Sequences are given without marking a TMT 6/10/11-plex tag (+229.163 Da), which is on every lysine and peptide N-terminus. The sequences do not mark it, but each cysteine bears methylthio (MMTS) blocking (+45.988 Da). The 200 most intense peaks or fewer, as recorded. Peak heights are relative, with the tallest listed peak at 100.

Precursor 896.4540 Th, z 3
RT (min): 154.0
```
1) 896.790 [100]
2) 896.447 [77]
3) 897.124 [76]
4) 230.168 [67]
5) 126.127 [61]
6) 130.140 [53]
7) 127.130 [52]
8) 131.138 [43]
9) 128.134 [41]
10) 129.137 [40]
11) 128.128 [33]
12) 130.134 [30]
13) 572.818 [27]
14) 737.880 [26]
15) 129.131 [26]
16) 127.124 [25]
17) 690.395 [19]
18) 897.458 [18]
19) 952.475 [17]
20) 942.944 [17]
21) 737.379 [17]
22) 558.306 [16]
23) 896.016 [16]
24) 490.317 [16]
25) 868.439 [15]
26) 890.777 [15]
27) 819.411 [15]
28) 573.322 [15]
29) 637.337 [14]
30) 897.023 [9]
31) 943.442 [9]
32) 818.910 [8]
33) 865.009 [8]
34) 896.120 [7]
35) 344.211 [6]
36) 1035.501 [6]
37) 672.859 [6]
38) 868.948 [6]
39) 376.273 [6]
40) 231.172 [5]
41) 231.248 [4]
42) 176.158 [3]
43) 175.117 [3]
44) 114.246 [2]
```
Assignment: NVDKNDEAEYVCIAENK
How sure: 99%
Modified residues: only the fixed ones
Calculated mass: 2686.3551 Da
Matched intensity: 69%
Cleavages seen: 12 of 16
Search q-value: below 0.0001
Neutral mass: 2686.340 Da
Assignments: y1 376.273; y2 490.317; y4 690.395; y6 952.475; b1 344.211; b3 558.306; b6^2 572.818; b7^2 637.337; b8^2 672.859; b9^2 737.379; b10^2 818.910; b11^2 868.439; b12^2 942.944; precursor-NH3^3 890.777; tag ion 230.168; reporter ion 126.127; reporter ion 127.124; reporter ion 127.130; reporter ion 128.128; reporter ion 128.134; reporter ion 129.131; reporter ion 129.137; reporter ion 130.134; reporter ion 130.140; reporter ion 131.138; tag ion+i 231.172; b6^2+i 573.322; b9^2+i 737.880; b10^2+i 819.411; b12^2+i 943.442

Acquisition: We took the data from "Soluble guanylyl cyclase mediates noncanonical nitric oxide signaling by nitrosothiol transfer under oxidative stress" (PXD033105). The study covers Mus musculus and Rattus norvegicus. Protease: trypsin. The peptides were measured on Q Exactive HF.